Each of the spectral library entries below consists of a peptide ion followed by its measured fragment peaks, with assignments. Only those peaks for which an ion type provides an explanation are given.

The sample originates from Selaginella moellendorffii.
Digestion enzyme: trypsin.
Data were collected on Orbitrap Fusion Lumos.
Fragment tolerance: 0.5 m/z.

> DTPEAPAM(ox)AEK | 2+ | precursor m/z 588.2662
(480.5 1000) (y9++)
(496.3 25) (b5-H2O)
(514.4 39) (b5)
(579.6 241) (p-H2O++)
(662.4 92) (y6)
(663.4 31) (y6 iso1)
(733.5 43) (y7)
(734.5 12) (y7 iso1)
(959.7 33) (y9)
(960.8 17) (y9 iso1)
Confidence: 98%